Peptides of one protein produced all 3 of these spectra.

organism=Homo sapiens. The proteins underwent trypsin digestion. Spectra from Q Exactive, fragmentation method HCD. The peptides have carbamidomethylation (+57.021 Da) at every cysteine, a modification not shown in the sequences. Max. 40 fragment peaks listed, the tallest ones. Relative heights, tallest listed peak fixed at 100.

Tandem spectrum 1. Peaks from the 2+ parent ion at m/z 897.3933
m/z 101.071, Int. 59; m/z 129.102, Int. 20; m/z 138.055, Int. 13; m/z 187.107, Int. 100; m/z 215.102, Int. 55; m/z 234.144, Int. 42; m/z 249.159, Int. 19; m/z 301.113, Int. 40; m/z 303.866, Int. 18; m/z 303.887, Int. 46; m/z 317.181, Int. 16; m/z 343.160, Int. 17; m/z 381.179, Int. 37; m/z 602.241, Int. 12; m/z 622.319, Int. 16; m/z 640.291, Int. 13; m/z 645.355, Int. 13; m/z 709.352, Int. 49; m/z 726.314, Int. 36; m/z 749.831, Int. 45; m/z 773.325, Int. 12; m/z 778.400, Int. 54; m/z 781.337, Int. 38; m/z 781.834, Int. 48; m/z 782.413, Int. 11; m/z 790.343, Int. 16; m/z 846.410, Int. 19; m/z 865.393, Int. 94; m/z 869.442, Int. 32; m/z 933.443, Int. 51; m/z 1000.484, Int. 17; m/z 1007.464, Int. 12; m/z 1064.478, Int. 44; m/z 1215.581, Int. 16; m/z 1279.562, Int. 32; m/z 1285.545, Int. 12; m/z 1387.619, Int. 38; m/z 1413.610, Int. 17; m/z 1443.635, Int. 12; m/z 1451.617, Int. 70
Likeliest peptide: DVQGDSQMSHSLQM(ox)SK
Certainty: 0.99
Lower-ranked matches: none
Identified fragments:
ion	m/z
Imm-Q	101.071
y1-H2O	129.102
a2	187.107
b2	215.102
y2	234.144
QGD internal	301.113
y3-CH4SO	317.181
b3	343.160
y3	381.179
b6	602.241
y5	622.319
y11^2	640.291
y6-CH4SO	645.355
y6	709.352
y13^2	726.314
y14-H2O^2	781.337
y14-NH3^2	781.834
y7-CH4SO	782.413
y14^2	790.343
y7	846.410
parent-CH4SO^2	865.393
y8-CH4SO	869.442
y8	933.443
y9-CH4SO	1000.484
y9	1064.478
y11-CH4SO	1215.581
y11	1279.562
b12	1285.545
y13-CH4SO	1387.619
b13	1413.610
y13	1451.617

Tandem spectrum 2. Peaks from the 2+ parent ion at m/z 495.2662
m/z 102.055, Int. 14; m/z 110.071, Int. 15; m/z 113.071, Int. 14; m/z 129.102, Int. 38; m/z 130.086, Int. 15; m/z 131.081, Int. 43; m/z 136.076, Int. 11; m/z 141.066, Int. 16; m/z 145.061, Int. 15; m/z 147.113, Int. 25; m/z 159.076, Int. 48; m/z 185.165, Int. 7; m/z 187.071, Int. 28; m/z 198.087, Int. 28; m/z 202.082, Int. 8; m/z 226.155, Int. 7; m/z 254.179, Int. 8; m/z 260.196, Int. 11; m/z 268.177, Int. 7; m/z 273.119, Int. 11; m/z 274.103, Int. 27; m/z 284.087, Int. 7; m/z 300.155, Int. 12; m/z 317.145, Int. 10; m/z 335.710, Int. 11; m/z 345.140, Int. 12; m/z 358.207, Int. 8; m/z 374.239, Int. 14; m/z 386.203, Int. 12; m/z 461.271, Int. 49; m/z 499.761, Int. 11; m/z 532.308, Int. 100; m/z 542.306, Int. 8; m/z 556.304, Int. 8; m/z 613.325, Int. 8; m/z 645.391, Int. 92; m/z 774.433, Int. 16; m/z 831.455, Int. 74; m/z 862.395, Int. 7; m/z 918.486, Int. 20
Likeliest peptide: ASGELASNIK
Certainty: 0.99
Lower-ranked matches: none
Identified fragments:
ion	m/z
Imm-E	102.055
y1-H2O	129.102
y1-NH3	130.086
a2	131.081
b2-H2O	141.066
SG internal	145.061
y1	147.113
b2	159.076
GE internal	187.071
b3-H2O	198.087
SN internal	202.082
y2	260.196
ASN internal	273.119
SGE internal	274.103
GEL internal	300.155
a4	317.145
b4	345.140
y3	374.239
LASN internal	386.203
y4	461.271
y5	532.308
y6	645.391
y7	774.433
y8	831.455
y9	918.486

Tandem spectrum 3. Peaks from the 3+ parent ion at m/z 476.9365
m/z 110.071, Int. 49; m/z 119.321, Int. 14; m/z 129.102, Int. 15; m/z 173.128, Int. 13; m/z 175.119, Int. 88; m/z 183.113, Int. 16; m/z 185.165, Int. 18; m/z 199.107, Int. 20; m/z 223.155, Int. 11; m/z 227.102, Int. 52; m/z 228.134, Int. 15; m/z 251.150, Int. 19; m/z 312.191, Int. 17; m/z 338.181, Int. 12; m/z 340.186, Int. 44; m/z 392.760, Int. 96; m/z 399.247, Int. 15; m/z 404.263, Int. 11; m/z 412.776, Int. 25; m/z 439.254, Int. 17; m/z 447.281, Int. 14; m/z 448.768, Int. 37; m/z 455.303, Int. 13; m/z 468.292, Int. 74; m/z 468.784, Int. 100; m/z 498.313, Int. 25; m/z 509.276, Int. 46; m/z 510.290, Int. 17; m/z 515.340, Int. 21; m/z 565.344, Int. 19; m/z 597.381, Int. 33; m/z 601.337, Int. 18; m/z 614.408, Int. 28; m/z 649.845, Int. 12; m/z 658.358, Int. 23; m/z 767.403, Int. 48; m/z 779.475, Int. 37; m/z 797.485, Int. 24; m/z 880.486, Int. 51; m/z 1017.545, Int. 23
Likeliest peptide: LNALHLSDKVYR
Certainty: 0.99
Lower-ranked matches: none
Identified fragments:
ion	m/z
Imm-H	110.071
y1	175.119
b2	228.134
y2	338.181
y8^2	509.276
y4	565.344
y10^2	601.337
y11-NH3^2	649.845
y11^2	658.358
y6	767.403
y7	880.486
y8	1017.545

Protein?
Nebulin-related-anchoring protein (NRAP, Q86VF7).